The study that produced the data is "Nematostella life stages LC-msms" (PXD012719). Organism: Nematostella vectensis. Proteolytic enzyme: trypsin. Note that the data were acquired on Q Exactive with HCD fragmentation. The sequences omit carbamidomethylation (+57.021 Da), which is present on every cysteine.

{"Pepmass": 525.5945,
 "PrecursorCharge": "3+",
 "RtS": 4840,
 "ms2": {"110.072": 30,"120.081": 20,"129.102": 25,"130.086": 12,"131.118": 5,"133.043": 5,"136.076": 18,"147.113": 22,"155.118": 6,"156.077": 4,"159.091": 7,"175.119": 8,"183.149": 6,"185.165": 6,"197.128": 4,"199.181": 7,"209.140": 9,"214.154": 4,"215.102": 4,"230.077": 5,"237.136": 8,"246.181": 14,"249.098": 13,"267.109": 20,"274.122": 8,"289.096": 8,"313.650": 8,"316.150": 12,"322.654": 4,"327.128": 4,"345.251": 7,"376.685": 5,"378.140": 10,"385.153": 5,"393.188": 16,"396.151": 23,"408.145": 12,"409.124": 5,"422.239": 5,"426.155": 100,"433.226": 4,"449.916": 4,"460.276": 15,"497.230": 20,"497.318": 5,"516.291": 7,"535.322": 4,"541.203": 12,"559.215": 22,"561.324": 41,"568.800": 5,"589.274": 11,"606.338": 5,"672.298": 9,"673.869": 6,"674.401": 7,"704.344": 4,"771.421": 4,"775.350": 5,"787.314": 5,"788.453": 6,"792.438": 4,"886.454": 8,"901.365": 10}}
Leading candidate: EHEYIDNLTDVVK
Confidence in the match: high
Formula: C69H107N17O25; Error: -0.5 ppm; Share of listed intensity explained: 49%; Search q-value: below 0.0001
Labelled peaks: 561.32 [y5]; 110.07 [Imm-H]; 129.10 [y1-H2O]; 396.15 [b3]; 147.11 [y1]; 559.22 [b4]; 267.11 [b2]; 136.08 [Imm-Y]; 460.28 [y4]; 246.18 [y2]; 249.10 [b2-H2O]; 541.20 [b4-H2O]; 316.15 [internal TDV]; 130.09 [y1-NH3]; 378.14 [b3-H2O]; 901.37 [b7]; 672.30 [b5]; 886.45 [y8-NH3]; 674.40 [y6]; 345.25 [y3]; 788.45 [y7]; 230.08 [internal DN]; 215.10 [internal DV]; 771.42 [y7-NH3]